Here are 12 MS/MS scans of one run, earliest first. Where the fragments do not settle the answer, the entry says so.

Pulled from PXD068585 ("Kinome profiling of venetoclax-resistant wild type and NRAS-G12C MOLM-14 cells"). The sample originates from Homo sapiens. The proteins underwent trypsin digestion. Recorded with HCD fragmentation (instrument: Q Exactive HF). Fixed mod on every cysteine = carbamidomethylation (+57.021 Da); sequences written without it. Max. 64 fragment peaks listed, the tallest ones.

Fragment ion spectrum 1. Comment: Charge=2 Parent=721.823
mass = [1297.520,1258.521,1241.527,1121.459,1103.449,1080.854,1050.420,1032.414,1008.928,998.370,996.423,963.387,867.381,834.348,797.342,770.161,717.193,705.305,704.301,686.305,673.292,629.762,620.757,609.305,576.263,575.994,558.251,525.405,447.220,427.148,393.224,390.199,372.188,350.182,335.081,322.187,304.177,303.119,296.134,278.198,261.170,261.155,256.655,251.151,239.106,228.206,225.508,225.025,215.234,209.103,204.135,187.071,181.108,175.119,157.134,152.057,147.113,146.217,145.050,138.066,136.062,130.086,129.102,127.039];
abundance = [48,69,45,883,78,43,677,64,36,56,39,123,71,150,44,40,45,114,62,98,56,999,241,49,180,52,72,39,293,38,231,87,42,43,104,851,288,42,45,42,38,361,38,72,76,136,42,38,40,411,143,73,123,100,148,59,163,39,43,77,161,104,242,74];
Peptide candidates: {"ALHASEEEEGEGGK": "99%"}
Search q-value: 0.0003
From protein: Serine/threonine-protein kinase D2 (PRKD2, Q9BZL6)
Observed mass: 1441.631 Da
Fragment ions: 129.102 y1-H2O, 130.086 y1-NH3, 147.113 y1, 157.134 a2, 181.108 internal HA-CO, 187.071 internal EG, 204.135 y2, 209.103 internal HA, 251.151 internal LH, 261.155 y3, 296.134 internal HAS, 304.177 b3-H2O, 322.187 b3, 372.188 y4-H2O, 390.199 y4, 393.224 b4, 447.220 y5, 558.251 y6-H2O, 576.263 y6, 609.305 b6, 620.757 y12-H2O^2, 629.762 y12^2, 686.305 y13^2, 705.305 y7, 834.348 y8, 867.381 b8, 963.387 y9, 996.423 b9, 1032.414 y10-H2O, 1050.420 y10, 1103.449 y11-H2O, 1121.459 y11, 1258.521 y12

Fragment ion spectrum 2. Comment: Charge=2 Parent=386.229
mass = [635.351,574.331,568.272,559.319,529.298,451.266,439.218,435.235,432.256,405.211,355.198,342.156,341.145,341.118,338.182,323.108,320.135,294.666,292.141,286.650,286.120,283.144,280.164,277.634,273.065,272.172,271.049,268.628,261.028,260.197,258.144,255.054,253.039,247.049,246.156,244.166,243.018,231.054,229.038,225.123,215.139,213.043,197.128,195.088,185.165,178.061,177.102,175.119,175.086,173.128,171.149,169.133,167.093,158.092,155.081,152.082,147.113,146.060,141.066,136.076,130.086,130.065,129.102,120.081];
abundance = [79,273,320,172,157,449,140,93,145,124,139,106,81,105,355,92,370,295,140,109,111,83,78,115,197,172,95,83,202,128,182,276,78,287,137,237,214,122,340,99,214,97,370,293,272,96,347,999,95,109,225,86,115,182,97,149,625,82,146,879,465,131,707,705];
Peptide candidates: no confident match
Observed mass: 770.443 Da

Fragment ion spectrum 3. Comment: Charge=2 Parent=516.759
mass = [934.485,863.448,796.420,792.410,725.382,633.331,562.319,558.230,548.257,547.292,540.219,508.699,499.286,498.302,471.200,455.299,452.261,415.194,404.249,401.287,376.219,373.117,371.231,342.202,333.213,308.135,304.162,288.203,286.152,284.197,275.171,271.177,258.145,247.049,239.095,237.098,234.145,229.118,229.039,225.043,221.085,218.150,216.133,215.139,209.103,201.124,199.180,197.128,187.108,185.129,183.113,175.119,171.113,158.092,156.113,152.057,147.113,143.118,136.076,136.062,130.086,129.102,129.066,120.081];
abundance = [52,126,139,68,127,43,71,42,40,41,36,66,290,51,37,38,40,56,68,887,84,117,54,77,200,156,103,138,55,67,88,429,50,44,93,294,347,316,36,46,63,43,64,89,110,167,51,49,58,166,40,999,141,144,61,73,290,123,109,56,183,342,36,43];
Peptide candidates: {"[+42.0106]-GHAYSVTGAK": "90%"}
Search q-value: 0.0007
From protein: Calpain-1 catalytic subunit (CAPN1, P07384)
Observed mass: 1031.503 Da
Fragment ions: 129.102 y1-H2O, 130.086 y1-NH3, 136.076 Imm-Y, 147.113 y1, 201.124 y2-NH3, 209.103 a2, 218.150 y2, 237.098 b2, 258.145 y3-NH3, 275.171 y3, 308.135 b3, 376.219 y4, 471.200 b4, 540.219 b5-H2O, 558.230 b5, 562.319 y6, 725.382 y7, 796.420 y8

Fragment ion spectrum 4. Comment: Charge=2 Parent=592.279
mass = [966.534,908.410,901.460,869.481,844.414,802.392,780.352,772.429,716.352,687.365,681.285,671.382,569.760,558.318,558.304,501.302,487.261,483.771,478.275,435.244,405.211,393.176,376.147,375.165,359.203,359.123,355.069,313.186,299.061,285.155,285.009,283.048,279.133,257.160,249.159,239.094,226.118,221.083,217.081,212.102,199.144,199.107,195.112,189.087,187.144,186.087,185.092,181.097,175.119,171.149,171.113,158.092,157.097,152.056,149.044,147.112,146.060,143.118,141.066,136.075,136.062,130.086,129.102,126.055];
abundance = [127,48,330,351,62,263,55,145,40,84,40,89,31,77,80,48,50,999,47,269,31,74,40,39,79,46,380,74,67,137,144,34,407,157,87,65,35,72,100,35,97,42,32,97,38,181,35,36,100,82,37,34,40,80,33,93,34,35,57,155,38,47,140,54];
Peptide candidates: none found
Observed mass: 1182.543 Da

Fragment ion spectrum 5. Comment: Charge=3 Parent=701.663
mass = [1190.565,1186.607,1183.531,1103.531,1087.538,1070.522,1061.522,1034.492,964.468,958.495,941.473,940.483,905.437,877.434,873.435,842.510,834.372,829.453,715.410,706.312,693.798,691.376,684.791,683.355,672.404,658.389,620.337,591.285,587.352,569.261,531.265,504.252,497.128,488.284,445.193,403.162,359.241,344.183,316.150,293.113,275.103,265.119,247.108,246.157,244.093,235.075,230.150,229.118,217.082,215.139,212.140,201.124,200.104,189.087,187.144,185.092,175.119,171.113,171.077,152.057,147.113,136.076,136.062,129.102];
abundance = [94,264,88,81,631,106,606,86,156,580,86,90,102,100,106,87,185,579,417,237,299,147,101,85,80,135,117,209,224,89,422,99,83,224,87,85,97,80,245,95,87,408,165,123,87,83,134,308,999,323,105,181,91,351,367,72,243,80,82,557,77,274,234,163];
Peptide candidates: {"EYAGLLHHM[+15.9949]SLQDSGGQSR with an M+1 precursor": "90%"}
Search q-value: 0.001
From protein: Tyrosine-protein kinase Fes/Fps (FES, P07332)
Observed mass: 2101.967 Da (M+1 peak)
Fragment ions: 136.076 Imm-Y, 175.119 y1, 265.119 a2, 275.103 b2-H2O, 293.113 b2, 403.162 b4-H2O, 504.252 y5, 569.261 b10-H2O^2, 591.285 y6, 706.312 y7, 834.372 y8, 873.435 y17-CH4SO^2, 905.437 y17^2, 1034.492 y10

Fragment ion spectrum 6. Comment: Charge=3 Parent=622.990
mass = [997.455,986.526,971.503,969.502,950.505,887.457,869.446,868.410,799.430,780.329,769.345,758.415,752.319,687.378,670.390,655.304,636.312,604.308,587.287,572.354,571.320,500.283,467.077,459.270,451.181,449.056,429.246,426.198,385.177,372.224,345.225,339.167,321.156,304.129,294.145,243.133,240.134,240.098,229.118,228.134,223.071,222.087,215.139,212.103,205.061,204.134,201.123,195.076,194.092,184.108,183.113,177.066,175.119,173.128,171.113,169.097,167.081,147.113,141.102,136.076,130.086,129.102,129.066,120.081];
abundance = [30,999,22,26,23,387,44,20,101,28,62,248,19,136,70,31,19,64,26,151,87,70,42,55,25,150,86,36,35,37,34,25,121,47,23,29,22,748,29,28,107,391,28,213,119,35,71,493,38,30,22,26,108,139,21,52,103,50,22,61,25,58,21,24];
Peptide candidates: {"SIPAAGETQNVEVAAGPAGK": "90%"}
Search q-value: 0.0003
From protein: Spliceosome associated factor 3, U4/U6 recycling protein (SART3, Q15020)
Observed mass: 1865.948 Da
Fragment ions: 129.102 y1-H2O, 130.086 y1-NH3, 147.113 y1, 173.128 a2, 183.113 b2-H2O, 201.123 b2, 204.134 y2, 372.224 y4, 429.246 y5, 500.283 y6, 571.320 y7, 670.390 y8, 799.430 y9

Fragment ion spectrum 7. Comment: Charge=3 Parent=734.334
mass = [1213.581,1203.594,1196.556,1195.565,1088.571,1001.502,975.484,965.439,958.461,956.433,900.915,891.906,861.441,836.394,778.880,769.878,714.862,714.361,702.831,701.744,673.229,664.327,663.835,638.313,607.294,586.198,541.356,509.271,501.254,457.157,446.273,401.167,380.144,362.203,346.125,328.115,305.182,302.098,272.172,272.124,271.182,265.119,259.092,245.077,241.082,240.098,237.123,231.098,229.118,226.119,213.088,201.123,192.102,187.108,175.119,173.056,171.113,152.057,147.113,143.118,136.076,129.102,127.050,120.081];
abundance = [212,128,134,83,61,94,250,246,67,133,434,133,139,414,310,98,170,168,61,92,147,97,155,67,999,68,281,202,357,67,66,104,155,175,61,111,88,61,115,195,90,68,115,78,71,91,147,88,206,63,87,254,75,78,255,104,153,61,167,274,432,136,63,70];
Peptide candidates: {"GDVEEDETIPDSEQ[+0.9840]DIRPR": "95%"}
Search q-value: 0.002
From protein: Transportin-1 (TNPO1, Q92973)
Observed mass: 2199.980 Da
Fragment ions: 173.056 b2, 175.119 y1, 201.123 internal VE-CO, 213.088 internal PD, 229.118 internal VE, 231.098 internal ET, 241.082 internal EE-H2O, 245.077 internal ED, 259.092 internal EE, 271.182 y4^2, 272.124 b3, 272.172 y2, 328.115 internal DET-H2O, 346.125 internal DET, 401.167 b4, 501.254 y8^2, 541.356 y4, 607.294 y10^2, 663.835 y11^2, 673.229 internal PDSEQ[+0.9840]D, 714.361 y12^2, 714.862 y12^2 13C, 769.878 y13-H2O^2, 778.880 y13^2, 836.394 y14^2, 891.906 y15-H2O^2, 900.915 y15^2, 956.433 y16-H2O^2, 965.439 y16^2, 1001.502 y8, 1195.565 y10-H2O, 1196.556 y10-NH3, 1213.581 y10

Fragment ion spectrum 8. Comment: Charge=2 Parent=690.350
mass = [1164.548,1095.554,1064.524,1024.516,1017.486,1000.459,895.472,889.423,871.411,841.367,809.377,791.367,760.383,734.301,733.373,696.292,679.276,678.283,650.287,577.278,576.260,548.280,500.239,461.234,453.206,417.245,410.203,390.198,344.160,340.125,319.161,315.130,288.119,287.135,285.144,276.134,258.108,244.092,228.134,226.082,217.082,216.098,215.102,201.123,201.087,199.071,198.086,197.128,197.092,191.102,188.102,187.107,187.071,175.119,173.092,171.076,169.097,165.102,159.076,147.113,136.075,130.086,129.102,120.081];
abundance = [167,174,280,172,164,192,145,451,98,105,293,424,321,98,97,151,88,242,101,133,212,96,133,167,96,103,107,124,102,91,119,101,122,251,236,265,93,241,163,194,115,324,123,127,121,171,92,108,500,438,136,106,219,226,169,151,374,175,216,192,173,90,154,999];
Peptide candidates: {"[+42.0106]-ELAENNHILER": "30%"}
Observed mass: 1378.685 Da
Fragment ions: 175.119 y1, 285.144 b2, 287.135 y2-NH3, 417.245 y3, 548.280 y9^2, 895.472 y7, 1024.516 y8, 1095.554 y9

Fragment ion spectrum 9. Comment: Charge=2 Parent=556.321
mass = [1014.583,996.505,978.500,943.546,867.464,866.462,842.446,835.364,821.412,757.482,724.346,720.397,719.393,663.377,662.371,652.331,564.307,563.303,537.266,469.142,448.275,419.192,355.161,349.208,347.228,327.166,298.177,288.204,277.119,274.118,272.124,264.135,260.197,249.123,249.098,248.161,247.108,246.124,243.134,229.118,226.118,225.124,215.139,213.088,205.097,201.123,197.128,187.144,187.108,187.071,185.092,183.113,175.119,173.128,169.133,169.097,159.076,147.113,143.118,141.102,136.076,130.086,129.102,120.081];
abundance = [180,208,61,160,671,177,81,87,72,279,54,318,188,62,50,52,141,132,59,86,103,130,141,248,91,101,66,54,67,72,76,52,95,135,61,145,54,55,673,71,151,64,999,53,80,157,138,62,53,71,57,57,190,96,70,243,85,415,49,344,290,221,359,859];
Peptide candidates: {"PAGEPSLLSIK": "99%"}
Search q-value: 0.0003
From protein: Mitogen-activated protein kinase kinase kinase 4 (MAP3K4, Q9Y6R4)
Observed mass: 1110.627 Da
Fragment ions: 129.102 y1-H2O, 130.086 y1-NH3, 141.102 a2, 147.113 y1, 169.097 b2, 226.118 b3, 260.197 y2, 298.177 internal PSL, 327.166 a4, 347.228 y3, 355.161 b4, 652.331 b7, 757.482 y7, 943.546 y9, 1014.583 y10

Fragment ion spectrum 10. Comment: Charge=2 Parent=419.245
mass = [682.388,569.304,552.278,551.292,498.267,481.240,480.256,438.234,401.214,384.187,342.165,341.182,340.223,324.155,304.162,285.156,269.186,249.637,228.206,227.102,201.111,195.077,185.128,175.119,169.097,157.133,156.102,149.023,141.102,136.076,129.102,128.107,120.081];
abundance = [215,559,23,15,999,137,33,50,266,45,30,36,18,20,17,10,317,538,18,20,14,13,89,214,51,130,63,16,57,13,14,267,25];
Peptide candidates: {"[+42.0106]-IIAPPER": "90%"}
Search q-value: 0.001
Observed mass: 836.475 Da
Fragment ions: 128.107 a1, 141.102 internal AP-CO, 156.102 b1, 157.133 internal IA-CO, 169.097 internal AP, 175.119 y1, 185.128 internal IA, 227.102 internal PE, 249.637 y4^2, 269.186 b2, 285.156 y5^2, 304.162 y2, 324.155 internal PPE, 340.223 b3, 384.187 y3-NH3, 401.214 y3, 480.256 y4-H2O, 481.240 y4-NH3, 498.267 y4, 551.292 y5-H2O, 552.278 y5-NH3, 569.304 y5, 682.388 y6

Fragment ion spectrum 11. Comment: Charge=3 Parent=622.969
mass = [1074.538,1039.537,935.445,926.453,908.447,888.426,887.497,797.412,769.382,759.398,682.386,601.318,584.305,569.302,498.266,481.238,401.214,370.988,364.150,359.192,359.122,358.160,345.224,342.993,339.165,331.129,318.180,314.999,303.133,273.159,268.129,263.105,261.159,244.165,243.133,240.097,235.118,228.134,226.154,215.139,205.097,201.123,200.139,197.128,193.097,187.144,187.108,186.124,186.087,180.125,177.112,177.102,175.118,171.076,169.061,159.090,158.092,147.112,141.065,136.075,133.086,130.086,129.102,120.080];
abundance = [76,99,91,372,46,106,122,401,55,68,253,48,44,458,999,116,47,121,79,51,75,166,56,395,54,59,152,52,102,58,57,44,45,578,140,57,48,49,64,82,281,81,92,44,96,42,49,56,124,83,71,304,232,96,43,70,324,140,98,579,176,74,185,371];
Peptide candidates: {"NAPSTAGLGYGSW[+3.9949]EIDPK": "40%"}
Observed mass: 1865.885 Da
Fragment ions: 129.102 y1-H2O, 130.086 y1-NH3, 136.075 Imm-Y, 147.112 y1, 158.092 a2, 159.090 Imm-W, 169.061 b2-NH3, 186.087 b2, 226.154 y2-H2O, 228.134 internal GLG, 244.165 y2, 358.160 internal EID, 359.192 y3, 601.318 y5, 769.382 b9, 935.445 y8

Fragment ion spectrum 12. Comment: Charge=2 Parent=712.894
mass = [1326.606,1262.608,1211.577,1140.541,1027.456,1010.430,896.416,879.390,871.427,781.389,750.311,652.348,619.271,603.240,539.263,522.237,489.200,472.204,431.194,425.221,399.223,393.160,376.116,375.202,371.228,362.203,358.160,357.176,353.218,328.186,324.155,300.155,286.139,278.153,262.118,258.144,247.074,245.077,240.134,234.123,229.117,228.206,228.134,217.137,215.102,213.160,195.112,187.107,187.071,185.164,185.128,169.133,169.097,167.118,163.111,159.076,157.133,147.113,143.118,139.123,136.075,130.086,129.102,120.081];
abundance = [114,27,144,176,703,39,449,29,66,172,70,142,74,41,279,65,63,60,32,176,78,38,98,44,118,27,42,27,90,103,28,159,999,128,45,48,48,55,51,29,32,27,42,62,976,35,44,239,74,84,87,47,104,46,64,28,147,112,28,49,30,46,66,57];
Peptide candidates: {"IVDLIYAFQTGGK": "35%"}
Observed mass: 1423.773 Da
Fragment ions: 120.081 Imm-F, 129.102 y1-H2O, 130.086 y1-NH3, 136.075 Imm-Y, 147.113 y1, 185.164 a2, 187.107 y2-NH3, 213.160 b2, 328.186 b3, 362.203 y4, 871.427 y8